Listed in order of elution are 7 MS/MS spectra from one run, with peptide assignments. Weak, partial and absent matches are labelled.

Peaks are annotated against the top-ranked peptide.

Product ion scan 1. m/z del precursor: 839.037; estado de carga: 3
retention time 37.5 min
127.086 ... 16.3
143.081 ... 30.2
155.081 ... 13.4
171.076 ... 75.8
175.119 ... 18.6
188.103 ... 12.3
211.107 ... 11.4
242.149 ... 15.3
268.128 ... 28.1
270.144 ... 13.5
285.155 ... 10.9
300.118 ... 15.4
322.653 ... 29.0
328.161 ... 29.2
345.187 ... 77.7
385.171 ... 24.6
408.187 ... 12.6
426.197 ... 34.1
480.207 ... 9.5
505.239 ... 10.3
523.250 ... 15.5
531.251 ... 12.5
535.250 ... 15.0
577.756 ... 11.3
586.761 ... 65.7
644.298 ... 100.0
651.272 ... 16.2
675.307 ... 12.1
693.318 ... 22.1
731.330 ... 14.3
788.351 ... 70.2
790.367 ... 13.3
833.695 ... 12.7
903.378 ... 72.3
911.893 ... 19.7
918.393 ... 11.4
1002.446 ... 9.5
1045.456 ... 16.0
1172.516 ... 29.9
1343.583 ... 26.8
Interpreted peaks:
y1 +R	175.12
y3 +P(ox)G	345.19
y5 +GE	531.25
y6 +P(ox)	644.30
y6 2+	322.65
y7 +S	731.33
y8 +G	788.35
y9 +D	903.38
y10 +V	1002.45
y12 2+ +P(ox)G	586.76
y19 2+	911.89
y22 2+ +PP(ox)G	1045.46
b5	426.20
b6 +P	523.25
b8 +P(ox)G	693.32
b9 +P	790.37
b13	1172.52
b15 +GN	1343.58
y3-NH3	328.16
y12-H2O 2+	577.76
b5-H2O	408.19
b6-H2O	505.24
b8-H2O	675.31
internal GP-CO	127.09
internal P(ox)G-CO	143.08
internal GP	155.08
internal P(ox)G	171.08
internal PP(ox)	211.11
internal GPP(ox)	268.13
internal P(ox)GV	270.14
internal P(ox)GE	300.12
internal P(ox)GVD	385.17
internal PP(ox)GPD	480.21
internal PP(ox)GPP(ox)G	535.25
First choice: TGPP(ox)GPP(ox)GPP(ox)GPDGNP(ox)GVDGSP(ox)GEP(ox)GR, probability 60% or something else, probability 40%

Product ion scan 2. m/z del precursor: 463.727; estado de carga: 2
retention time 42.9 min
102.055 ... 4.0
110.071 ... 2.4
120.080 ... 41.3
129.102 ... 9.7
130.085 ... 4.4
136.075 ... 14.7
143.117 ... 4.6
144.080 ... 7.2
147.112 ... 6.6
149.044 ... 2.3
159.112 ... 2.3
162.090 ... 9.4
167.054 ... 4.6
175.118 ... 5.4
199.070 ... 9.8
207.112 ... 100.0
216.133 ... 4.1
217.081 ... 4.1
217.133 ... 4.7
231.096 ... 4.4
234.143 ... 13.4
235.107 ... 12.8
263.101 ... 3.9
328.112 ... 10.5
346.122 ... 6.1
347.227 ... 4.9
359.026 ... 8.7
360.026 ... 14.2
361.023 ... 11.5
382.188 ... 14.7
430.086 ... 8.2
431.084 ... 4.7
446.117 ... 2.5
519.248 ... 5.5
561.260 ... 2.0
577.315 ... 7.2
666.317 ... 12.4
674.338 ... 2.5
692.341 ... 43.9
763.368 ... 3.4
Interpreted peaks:
y1 +K	147.11
y2 +S	234.14
y3 +L	347.23
y5 +TE	577.32
y6 +D	692.34
b2 +SF	235.11
y1-H2O	129.10
y1-NH3	130.09
y2-H2O	216.13
y6-H2O	674.34
a2	207.11
internal DT-H2O	199.07
internal DT	217.08
internal TE	231.10
internal FD	263.10
internal DTE-H2O	328.11
internal DTE	346.12
imm E	102.06
imm F	120.08
First choice: SFDTELSK, probability 99%
Formula: C40H63N9O16
Protein match: V-type proton ATPase subunit (Bma-vha-16, A0A1I9G668)
Location: 253-260
Cleavage: one end was not made by the enzyme
Residues the ladder does not order: S1-F2, T4-E5

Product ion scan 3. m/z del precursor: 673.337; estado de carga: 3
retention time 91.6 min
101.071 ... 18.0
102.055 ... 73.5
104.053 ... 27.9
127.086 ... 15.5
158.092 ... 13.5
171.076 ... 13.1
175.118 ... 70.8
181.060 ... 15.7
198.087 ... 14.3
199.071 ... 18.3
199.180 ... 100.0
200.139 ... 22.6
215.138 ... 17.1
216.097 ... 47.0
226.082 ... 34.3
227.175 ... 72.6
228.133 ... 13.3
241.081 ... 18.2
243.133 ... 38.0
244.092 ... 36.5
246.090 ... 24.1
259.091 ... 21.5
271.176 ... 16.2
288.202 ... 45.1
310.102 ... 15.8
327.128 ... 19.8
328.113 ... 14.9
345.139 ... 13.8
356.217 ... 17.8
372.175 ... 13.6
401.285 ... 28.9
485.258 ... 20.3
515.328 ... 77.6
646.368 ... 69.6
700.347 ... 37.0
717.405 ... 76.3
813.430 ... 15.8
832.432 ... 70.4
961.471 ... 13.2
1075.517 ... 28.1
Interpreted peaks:
y1 +R	175.12
y2 +L	288.20
y3 +I	401.29
y4 +N	515.33
y5 +M	646.37
y6 +A	717.41
y7 +D	832.43
y8 +E	961.47
y9 +N	1075.52
b2 +LL	227.18
b3 +E	356.22
b4 +E	485.26
b6 +SQ	700.35
b7 +L	813.43
y1-NH3	158.09
y2-NH3	271.18
a2	199.18
internal SQ-H2O	198.09
internal NI-CO	200.14
internal LE-CO	215.14
internal SQ	216.10
internal EN-H2O	226.08
internal NI	228.13
internal EE-H2O	241.08
internal LE	243.13
internal EN	244.09
internal MN	246.09
internal EE	259.09
internal ESQ-H2O	327.13
internal ESQ	345.14
internal LEE	372.18
imm Q	101.07
imm E	102.06
imm M	104.05
First choice: LLEESQLENEDAMNILR at M+1, probability 99%
Formula: C84H141N23O32S
Residues the ladder does not order: S5-Q6

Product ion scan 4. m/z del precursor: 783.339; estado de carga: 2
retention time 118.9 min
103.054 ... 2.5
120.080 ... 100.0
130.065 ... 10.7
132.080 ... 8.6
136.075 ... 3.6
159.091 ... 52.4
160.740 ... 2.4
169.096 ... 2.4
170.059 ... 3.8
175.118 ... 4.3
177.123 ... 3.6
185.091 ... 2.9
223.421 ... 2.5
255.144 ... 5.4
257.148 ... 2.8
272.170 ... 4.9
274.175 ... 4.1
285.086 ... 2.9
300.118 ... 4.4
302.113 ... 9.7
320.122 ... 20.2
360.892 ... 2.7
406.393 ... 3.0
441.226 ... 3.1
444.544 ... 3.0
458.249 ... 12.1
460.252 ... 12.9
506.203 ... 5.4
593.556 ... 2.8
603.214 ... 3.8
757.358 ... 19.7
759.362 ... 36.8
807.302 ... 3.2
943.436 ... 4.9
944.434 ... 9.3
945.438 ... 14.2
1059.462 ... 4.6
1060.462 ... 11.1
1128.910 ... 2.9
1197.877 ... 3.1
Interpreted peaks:
y1 +R	175.12
y2 +P	272.17
y3 +W	458.25
y6 +PSD	757.36
y7 +W	943.44
b3 +DGF	320.12
b4 +W	506.20
b6 +DW	807.30
y2-NH3	255.14
y3-NH3	441.23
b3-H2O	302.11
b5-H2O	603.21
internal PS	185.09
internal PSD	300.12
imm F	120.08
imm W	159.09
y7 M+1	944.43
y7 M+2	945.44
First choice: DGFWDWPSDWPR at M+2, probability 99%
Formula: C75H90N18O20
Protein match: BMA-HSP-43, isoform a (Bma-hsp-43, A0A1P6CGY2)
Location: 55-66
Residues the ladder does not order: D1-F3, P7-D9

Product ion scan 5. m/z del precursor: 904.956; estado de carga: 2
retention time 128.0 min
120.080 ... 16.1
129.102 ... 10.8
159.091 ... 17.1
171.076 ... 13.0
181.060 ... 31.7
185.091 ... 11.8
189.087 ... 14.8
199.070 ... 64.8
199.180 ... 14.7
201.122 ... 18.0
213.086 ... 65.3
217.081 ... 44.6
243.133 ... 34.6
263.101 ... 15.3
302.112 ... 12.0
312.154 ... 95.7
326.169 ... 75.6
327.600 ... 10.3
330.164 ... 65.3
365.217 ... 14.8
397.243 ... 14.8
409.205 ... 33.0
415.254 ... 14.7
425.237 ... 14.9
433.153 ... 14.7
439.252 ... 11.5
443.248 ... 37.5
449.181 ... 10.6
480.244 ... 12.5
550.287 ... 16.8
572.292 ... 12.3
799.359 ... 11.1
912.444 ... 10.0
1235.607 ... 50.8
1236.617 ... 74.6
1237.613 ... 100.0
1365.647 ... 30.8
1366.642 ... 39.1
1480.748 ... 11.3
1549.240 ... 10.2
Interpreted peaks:
y3 +FAK	365.22
y4 +D	480.24
y10	1235.61
b2 +ES	217.08
b3 +L	330.16
b4 +I	443.25
b5 +E	572.29
y1-H2O	129.10
y2-NH3	201.12
b2-H2O	199.07
b3-H2O	312.15
b4-H2O	425.24
a2	189.09
a4	415.25
internal PD-CO	185.09
internal PD	213.09
internal IE	243.13
internal DF	263.10
internal WD	302.11
internal PDI	326.17
internal MWD	433.15
internal PDIL	439.25
internal WDF	449.18
imm F	120.08
imm W	159.09
y10 M+1	1236.62
y10 M+2	1237.61
First choice: ESLIEPDILMWDFAK at M+2, probability 90%
Formula: C84H127N17O25S
Residues the ladder does not order: E1-S2, P6-W11, F13-K15

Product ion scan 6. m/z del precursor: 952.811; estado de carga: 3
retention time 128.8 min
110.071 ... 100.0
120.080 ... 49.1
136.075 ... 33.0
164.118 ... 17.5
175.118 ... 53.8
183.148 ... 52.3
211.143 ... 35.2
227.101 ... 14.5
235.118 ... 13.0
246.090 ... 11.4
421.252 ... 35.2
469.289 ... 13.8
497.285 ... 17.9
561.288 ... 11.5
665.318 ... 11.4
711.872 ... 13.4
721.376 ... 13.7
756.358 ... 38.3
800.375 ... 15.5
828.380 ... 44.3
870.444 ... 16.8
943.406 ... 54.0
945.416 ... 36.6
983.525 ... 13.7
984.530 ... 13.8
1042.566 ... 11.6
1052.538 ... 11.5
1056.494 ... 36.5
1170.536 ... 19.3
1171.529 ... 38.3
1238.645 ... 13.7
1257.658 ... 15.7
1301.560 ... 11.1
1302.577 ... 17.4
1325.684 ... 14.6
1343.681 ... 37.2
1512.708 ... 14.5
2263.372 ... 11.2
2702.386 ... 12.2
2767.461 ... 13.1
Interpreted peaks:
y1 +R	175.12
y3 +FV	421.25
y5 +ED	665.32
y6 +Y	828.38
y7 +D	943.41
y8 +L	1056.49
y9 +N	1170.54
y10 +M	1301.56
y12 2+ +PL	756.36
b4	497.29
b7 +PEF	870.44
b8 +L	983.53
b12	1343.68
b9-H2O	1052.54
b11-H2O	1238.65
b12-H2O	1325.68
b13-H2O 2+	711.87
a4	469.29
internal PL-CO	183.15
internal PL	211.14
internal PE	227.10
internal HP	235.12
internal MN	246.09
imm H	110.07
imm F	120.08
imm Y	136.08
b8 M+1	984.53
y9 M+1	1171.53
First choice: VIFHPEFLSSVSPLMNLDYEDFVR at M+2, probability 99%
Formula: C133H196N30O38S
Protein match: Glycogen [starch] synthase (Bm7873, A0A4E9ETN5)
Location: 514-537
Residues the ladder does not order: V1-H4, P5-F7, S9-S12, P13-L14, E20-D21, F22-V23

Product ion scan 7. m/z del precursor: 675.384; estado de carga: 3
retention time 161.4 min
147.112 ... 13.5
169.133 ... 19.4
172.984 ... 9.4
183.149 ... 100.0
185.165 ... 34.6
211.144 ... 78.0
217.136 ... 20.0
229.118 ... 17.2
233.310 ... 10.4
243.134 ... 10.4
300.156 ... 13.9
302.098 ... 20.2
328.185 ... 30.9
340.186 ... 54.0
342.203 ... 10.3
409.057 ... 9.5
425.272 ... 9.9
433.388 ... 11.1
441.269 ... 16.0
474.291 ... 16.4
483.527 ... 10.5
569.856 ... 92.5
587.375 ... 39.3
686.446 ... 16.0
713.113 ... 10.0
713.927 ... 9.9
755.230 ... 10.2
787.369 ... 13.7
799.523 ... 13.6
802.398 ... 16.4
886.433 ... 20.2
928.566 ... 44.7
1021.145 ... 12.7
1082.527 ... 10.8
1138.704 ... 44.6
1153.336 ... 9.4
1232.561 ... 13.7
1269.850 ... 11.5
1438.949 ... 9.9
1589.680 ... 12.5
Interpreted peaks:
y1 +K	147.11
y4 +DLV	474.29
y5 +L	587.38
y6 +V	686.45
y7 +I	799.52
y8 +E	928.57
y10 +PL	1138.70
y10 2+	569.86
b7	787.37
b8 +V	886.43
a2	217.14
internal GEL	300.16
internal N(deam)GE	302.10
internal VLD	328.19
internal PLE	340.19
internal ELV	342.20
internal IVLD	441.27
First choice: LMQN(deam)GELVPLEIVLDLVK, probability 85% or something else, probability 15%
Formula: C92H158N20O28S
Protein match: Adenylate kinase isoenzyme 1 (Bm14014, A0A0H5S4P3)
Location: 71-88
Residues the ladder does not order: L1-L7, P9-L10, D15-V17

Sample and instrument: Sample origin: Brugia malayi. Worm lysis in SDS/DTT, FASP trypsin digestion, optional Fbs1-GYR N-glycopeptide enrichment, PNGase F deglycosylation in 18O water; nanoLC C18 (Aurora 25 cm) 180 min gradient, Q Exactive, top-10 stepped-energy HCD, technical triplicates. Conditions of this sample: material: whole worms; time: adult female; treatment: PNGase F deglycosylation in 18O water; extract: total tryptic peptides (no enrichment). Digestion: trypsin. Precursors were fragmented using HCD; instrument: Q Exactive.